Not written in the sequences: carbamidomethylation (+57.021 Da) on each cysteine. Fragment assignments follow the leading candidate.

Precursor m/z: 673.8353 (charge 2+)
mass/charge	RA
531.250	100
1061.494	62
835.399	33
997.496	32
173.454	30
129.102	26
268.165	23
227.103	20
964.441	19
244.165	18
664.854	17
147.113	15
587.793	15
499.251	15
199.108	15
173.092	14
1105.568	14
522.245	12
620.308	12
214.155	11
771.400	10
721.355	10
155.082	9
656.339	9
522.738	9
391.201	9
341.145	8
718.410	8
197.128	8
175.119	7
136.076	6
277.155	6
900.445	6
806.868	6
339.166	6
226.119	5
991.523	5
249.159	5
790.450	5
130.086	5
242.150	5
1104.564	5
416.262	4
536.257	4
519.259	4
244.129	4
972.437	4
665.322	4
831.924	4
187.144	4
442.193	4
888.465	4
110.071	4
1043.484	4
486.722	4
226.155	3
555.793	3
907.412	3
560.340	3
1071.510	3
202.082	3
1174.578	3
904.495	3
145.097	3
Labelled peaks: {"y1+": 147.113, "y2+": 244.165, "y3+": 391.201, "y4+": 519.259, "y5+": 620.308, "y6+": 721.355, "y7+": 835.399, "y8+": 964.441, "y9+": 1061.494, "y9++": 531.250, "y10+": 1174.578, "y10++": 587.793, "b2+": 173.092, "y1-H2O+": 129.102, "y1-NH3+": 130.086, "y2-H2O+": 226.155, "y7-CH4SO+": 771.400, "y8-CH4SO+": 900.445, "y9-CH4SO+": 997.496, "y9-H2O+": 1043.484, "y9-CH4SO++": 499.251, "y9-H2O++": 522.245, "y9-NH3++": 522.738, "y10-CH4SO++": 555.793, "b2-H2O+": 155.082, "b3-H2O+": 268.165, "a2+": 145.097, "parent-NH3++": 665.322, "int(PE-CO)": 199.108, "int(PE)": 227.103, "int(PEN)": 341.145, "int(PENT)": 442.193}
Call: ATLPENTTQM(ox)PK (confidence 99%)
PTMs: oxidation on M10 | Elemental formula: C56H95N15O21S | Theoretical neutral mass: 1345.6548 Da | Bonds covered: 10 of 11 | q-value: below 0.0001 | Species: Sulfurospirillum multivorans | Neutral mass: 1345.656 Da | Order taken from the database: A1-T2

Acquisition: The study covers Sulfurospirillum multivorans and Sulfurospirillum cavolei NBRC 109482. Proteolysis: trypsin. Fragmentation: HCD; instrument: Orbitrap Fusion.